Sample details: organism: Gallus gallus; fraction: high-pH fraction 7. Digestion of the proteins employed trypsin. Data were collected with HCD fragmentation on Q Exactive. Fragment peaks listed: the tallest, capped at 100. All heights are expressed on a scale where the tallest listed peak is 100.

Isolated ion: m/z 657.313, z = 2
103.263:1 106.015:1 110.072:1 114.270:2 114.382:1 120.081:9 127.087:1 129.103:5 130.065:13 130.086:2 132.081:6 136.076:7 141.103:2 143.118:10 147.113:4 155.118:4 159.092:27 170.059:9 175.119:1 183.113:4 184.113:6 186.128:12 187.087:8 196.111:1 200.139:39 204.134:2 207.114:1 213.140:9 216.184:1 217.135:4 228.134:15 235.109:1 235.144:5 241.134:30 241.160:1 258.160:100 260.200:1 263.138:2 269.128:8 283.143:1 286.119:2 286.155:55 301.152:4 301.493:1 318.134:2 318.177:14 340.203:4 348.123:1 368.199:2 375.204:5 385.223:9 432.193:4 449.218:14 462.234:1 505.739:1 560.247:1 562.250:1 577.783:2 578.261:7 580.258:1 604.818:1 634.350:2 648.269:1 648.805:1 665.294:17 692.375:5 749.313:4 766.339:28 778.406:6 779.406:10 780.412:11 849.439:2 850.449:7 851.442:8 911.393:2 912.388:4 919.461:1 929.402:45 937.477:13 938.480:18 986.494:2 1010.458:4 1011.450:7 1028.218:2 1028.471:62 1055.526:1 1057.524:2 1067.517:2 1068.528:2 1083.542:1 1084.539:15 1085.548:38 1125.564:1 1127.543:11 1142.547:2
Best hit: WVVYTSEMNGK
Match confidence: 99%
Alternatives: none found
Molecular formula: C59H88N14O18S | Intensity explained: 54% | Cleavages seen: 10 of 10 | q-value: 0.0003 | From protein: NADH dehydrogenase [ubiquinone] 1 alpha subcomplex subunit 12 (NDUFA12, A0A8V0Y6X8) | Position in protein: 62-72 | Taxon: Gallus gallus | Precursor neutral mass: 1312.611 Da | Order not fixed by the main ion series: none
Peak annotations:
y1-H2O	129.103
y1-NH3	130.086
Y immonium	136.076
y1	147.113
W immonium	159.092
y2	204.134
VY-CO internal	235.144
a2	258.160
VY internal	263.138
b2	286.155
y3-NH3	301.152
y3	318.177
SEM internal	348.123
b3	385.223
y4-NH3	432.193
y4	449.218
y9-H2O 2+	505.739
y5-H2O	560.247
y5	578.261
y6-NH3	648.269
parent-NH3 2+	648.805
y6	665.294
y7-NH3	749.313
y7	766.339
y8-H2O	911.393
y8	929.402
y9-H2O	1010.458
y9-NH3	1011.450
y9	1028.471
y10	1127.543